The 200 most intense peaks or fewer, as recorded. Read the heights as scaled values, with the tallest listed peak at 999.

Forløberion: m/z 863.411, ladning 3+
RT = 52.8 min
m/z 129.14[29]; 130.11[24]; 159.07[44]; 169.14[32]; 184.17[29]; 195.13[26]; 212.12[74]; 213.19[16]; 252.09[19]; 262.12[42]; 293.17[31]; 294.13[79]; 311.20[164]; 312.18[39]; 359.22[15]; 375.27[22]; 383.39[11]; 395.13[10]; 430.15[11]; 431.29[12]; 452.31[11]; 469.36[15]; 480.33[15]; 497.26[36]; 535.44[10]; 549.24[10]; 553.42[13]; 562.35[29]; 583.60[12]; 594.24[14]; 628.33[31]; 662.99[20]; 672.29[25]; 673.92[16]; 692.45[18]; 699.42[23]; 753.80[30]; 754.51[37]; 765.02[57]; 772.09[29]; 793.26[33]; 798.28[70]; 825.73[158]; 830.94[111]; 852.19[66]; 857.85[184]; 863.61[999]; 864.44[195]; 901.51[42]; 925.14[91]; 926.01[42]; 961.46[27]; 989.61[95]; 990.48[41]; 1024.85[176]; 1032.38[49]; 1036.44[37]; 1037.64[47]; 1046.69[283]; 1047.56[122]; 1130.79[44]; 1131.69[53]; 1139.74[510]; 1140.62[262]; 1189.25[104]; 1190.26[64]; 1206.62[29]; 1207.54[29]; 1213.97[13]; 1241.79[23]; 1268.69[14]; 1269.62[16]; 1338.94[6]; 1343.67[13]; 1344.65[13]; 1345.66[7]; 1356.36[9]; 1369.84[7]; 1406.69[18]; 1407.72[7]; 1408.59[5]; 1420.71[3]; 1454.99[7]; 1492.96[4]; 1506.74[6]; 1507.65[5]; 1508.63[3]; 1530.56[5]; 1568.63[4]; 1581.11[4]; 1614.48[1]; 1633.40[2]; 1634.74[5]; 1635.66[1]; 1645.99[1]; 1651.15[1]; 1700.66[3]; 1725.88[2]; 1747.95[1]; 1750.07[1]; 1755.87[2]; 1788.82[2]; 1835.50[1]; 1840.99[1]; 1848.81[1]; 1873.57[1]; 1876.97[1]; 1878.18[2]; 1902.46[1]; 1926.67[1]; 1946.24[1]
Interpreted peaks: 129.14 is y1-H2O; 159.07 is W immonium; 184.17 is a2; 195.13 is b2-NH3; 212.12 is b2; 293.17 is b3-H2O; 294.13 is b3-NH3; 311.20 is b3; 431.29 is y3; 480.33 is b4-NH3; 497.26 is b4; 562.35 is y4; 594.24 is b5-NH3; 672.29 is y11^2; 753.80 is y12^2; 793.26 is y19^3; 825.73 is y20^3; 857.85 is p-H2O^3; 925.14 is y15^2; 989.61 is y16^2; 1036.44 is y8; 1037.64 is y17-H2O^2; 1046.69 is y17^2; 1130.79 is y18-H2O^2; 1131.69 is y9-H2O; 1139.74 is y18^2; 1189.25 is y19^2; 1206.62 is y10; 1343.67 is y11; 1506.74 is y12; 1507.65 is y12 isotope; 1634.74 is y13; 1635.66 is y13 isotope
Proposed peptides: {"NPVWNETLQYHGITEEDMQRK": "99%"}
PTMs: none | Monoisotopic mass: 2587.2125 Da | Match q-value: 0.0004 | Measured neutral mass: 2587.211 Da | Order not shown by the fragments: T7-L8, G12-I13, T14-D17, Q19-K21

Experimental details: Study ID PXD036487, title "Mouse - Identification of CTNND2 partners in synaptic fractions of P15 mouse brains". Species of origin: Mus musculus. Sample conditions: strain: Swiss; material: brain synaptic membrane fraction; time: postnatal day 15. Proteolysis was carried out with trypsin. The mass spectrometer used was Orbitrap Fusion, with HCD as the fragmentation method. Expect fragment mass errors of up to 0.5 m/z.